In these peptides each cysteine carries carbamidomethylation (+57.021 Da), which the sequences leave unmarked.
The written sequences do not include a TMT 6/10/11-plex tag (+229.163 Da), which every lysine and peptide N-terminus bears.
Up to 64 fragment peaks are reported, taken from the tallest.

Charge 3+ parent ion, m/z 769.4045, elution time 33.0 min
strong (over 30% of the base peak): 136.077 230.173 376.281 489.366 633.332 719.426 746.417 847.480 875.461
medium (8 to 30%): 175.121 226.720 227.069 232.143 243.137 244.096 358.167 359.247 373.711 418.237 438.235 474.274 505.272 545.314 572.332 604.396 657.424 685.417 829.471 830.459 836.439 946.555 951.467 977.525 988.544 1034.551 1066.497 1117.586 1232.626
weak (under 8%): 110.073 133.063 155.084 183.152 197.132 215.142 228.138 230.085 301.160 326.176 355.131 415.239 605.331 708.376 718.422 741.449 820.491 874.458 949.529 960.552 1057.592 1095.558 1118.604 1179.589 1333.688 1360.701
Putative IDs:
1. GMSQLELEDQVQDDLK, probability 90%
Mods: only the fixed ones; Chemical formula: C92[13C]8H166N22[15N]2O35S; Theoretical neutral mass: 2305.1877 Da; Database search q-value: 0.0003; Precursor neutral mass: 2305.192 Da; Order taken from the database: G1-M2
Matched peaks:
215.142,LE-CO internal
228.138,QV internal
230.173,whole tag
243.137,LE internal
244.096,DQ internal
358.167,LED internal
376.281,y1+
415.239,y5-H2O++
418.237,b2+
489.366,y2+
505.272,b3+
604.396,y3+
605.331,a4+
633.332,b4+
718.422,a5+
719.426,y4+
746.417,b5+
829.471,y5-H2O+
830.459,y5-NH3+
847.480,y5+
875.461,b6+
946.555,y6+
960.552,a7+
988.544,b7+
1057.592,y7-NH3+
1117.586,b8+
1118.604,b8+ isotope
1232.626,b9+

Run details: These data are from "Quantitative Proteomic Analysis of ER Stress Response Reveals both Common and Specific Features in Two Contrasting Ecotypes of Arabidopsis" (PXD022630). The sample is from Arabidopsis thaliana. Sample conditions: material: whole seedlings. The digesting enzyme was trypsin. Instrument: Q Exactive, HCD.